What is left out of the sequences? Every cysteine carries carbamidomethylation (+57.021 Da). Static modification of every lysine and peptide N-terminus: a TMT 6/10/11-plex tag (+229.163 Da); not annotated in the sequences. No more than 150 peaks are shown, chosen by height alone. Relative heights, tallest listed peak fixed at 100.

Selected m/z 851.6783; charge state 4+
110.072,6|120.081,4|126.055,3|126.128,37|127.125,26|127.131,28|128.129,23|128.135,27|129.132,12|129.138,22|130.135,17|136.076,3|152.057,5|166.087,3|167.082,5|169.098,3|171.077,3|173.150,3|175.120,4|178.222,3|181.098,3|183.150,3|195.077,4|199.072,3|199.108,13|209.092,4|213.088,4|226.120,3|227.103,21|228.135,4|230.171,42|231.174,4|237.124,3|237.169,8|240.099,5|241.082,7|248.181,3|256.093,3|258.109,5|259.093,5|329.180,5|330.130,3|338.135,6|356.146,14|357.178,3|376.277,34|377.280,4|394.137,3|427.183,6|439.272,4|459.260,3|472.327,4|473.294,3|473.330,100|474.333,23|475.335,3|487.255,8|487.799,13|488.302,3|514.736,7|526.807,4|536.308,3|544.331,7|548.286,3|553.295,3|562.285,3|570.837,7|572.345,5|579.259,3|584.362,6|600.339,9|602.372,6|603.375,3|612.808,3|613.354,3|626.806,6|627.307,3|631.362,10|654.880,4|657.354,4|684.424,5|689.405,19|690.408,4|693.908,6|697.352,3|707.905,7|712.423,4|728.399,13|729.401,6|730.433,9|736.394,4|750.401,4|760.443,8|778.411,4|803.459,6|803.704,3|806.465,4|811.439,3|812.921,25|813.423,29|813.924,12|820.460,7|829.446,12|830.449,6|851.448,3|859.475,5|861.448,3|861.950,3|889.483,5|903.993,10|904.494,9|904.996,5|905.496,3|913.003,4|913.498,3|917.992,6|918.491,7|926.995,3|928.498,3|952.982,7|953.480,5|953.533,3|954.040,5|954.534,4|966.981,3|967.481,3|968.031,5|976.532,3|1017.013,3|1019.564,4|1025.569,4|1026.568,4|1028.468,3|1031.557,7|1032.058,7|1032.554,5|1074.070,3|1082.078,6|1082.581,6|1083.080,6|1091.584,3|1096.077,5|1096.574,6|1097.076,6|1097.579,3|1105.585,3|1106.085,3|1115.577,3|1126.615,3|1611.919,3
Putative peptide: PCLQTPVTSERGS[Phospho]PIVQEPEEASEPK (strong); PCLQTPVTS[Phospho]ERGSPIVQEPEEASEPK (very weak)
These differ only in where the modification sits.
Chemical formula: C137[13C]8H238N35[15N]2O52PS | Theoretical neutral mass: 3402.6784 Da | Precursor error: +1.7 ppm | Matched intensity: 68% | Cleavages seen: 15 of 25 | Source protein: Ankyrin-2 (Ank2, Q8C8R3) | Organism: Mus musculus | Observed mass: 3402.684 Da | Order taken from the database: P1-C2, P6-V7, S9-G12, S13-I15, V16-E18, P19-E20
Peak identities for the first candidate:
- 126.128: tag reporter
- 127.125: tag reporter
- 127.131: tag reporter
- 128.129: tag reporter
- 128.135: tag reporter
- 129.132: tag reporter
- 129.138: tag reporter
- 130.135: tag reporter
- 181.098: internal TP-H2O
- 199.108: internal TP
- 209.092: internal EP-H2O
- 227.103: internal EP
- 228.135: internal VQ
- 230.171: whole tag
- 231.174: whole tag M+1
- 237.169: y(2)++
- 240.099: internal QE-H2O
- 241.082: internal EE-H2O
- 258.109: internal QE
- 259.093: internal EE
- 330.130: internal EEA
- 338.135: internal EPE-H2O
- 356.146: internal EPE
- 357.178: internal VQE
- 376.277: y(1)
- 377.280: y(1) M+1
- 427.183: internal PEEA
- 459.260: a(2)
- 473.330: y(2)
- 474.333: y(2) M+1
- 475.335: y(2) M+2
- 487.255: b(2)
- 572.345: a(3)
- 584.362: y(3)-H2O
- 600.339: b(3)
- 602.372: y(3)
- 603.375: y(3) M+1
- 689.405: y(4)
- 690.408: y(4) M+1
- 728.399: b(4)
- 729.401: b(4) M+1
- 760.443: y(5)
- 778.411: b(12)++
- 811.439: b(5)-H2O
- 812.921: b(13)-H3PO4++
- 813.423: b(13)-H3PO4++ M+1
- 813.924: b(13)-H3PO4++ M+2
- 829.446: b(5)
- 830.449: b(5) M+1
- 861.448: b(14)-H3PO4++
- 861.950: b(14)-H3PO4++ M+1
- 889.483: y(6)
- 917.992: b(15)-H3PO4++
- 918.491: b(15)-H3PO4++ M+1
- 966.981: b(15)++
- 967.481: b(15)++ M+1
- 1025.569: b(7)
- 1026.568: b(7) M+1
- 1031.557: b(17)-H3PO4++
- 1032.058: b(17)-H3PO4++ M+1
- 1032.554: b(17)-H3PO4++ M+2
- 1096.077: b(18)-H3PO4++
- 1096.574: b(18)-H3PO4++ M+1
- 1097.076: b(18)-H3PO4++ M+2
- 1097.579: b(18)-H3PO4++ M+3
- 1115.577: y(8)
- 1126.615: b(8)

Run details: The sample is from Mus musculus. Experimental condition: strain: C57BL/6J; material: pancreatic islets.